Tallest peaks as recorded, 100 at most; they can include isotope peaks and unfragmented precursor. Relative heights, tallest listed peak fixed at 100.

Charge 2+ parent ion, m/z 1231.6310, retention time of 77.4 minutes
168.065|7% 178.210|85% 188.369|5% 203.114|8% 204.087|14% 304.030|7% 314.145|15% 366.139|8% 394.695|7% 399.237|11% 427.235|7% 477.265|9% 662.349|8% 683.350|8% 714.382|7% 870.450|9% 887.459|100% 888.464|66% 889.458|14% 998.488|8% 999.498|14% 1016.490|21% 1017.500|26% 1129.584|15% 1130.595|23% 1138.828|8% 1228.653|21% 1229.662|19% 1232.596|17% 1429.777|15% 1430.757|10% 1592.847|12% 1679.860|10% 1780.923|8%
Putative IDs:
* AGGQIQQTSYSIVLEPQGQTQTK - 90%
PTMs: none
Chemical formula: C105H172N30O38
Error: +1.0 ppm
Intensity explained: 57%
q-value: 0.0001
Order not shown by the fragments: A1-Q4, T8-I12, P16-Q17, G18-Q19, T20-K23
Fragment annotation:
887.459	y8
888.464	y8 isotope
1017.500	y9 isotope
1130.595	y20-NH3++
1228.653	y11
1016.490	y9
1229.662	y11 isotope
1129.584	y10
314.145	b4
399.237	a5
477.265	y4
683.350	b7
662.349	y6
998.488	y9-H2O
427.235	b5

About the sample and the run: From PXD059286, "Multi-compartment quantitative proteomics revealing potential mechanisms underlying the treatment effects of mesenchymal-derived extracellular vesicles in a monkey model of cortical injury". Source organism: Macaca mulatta. Experimental condition: material: depleted plasma; health: cortical injury of primary motor cortex; time: 14 days after injury (before second infusion). The protease here was trypsin. Tandem mass spectra were obtained on Orbitrap Fusion Lumos by means of HCD fragmentation.